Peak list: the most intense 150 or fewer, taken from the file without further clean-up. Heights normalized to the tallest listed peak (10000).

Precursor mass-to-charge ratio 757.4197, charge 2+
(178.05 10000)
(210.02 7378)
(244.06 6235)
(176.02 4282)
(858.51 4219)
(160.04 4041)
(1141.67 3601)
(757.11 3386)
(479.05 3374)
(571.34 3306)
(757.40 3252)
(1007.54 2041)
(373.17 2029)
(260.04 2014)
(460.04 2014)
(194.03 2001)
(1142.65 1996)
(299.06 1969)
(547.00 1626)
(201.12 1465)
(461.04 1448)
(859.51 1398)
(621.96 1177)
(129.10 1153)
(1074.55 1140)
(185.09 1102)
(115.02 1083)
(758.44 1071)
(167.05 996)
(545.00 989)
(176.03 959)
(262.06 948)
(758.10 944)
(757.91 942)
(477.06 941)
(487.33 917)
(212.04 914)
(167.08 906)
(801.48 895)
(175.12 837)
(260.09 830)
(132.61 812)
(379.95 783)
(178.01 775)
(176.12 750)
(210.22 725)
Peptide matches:
1) LSGDPSVGSGVAALRK, 90%
Chemical formula: C64H112N20O22
Mass error: -0.8 ppm
Precursor neutral mass: 1512.825 Da
Order taken from the database: L1-S2, G3-D4, P5-V7, S9-A12, A13-K16
Matched peaks:
| m/z | ion |
|---|---|
| 129.10 | y1-H2O |
| 201.12 | b2 |
| 373.17 | b4 |
| 487.33 | y4 |
| 571.34 | y12^2 |
| 801.48 | y8 |
| 858.51 | y9 |
| 859.51 | y9+i |
| 1141.67 | y12 |

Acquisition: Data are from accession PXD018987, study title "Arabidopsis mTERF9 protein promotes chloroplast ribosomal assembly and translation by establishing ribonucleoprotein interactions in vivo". Sample source (organism): Arabidopsis thaliana. The sample was digested using trypsin. Instrument for these spectra: Q Exactive.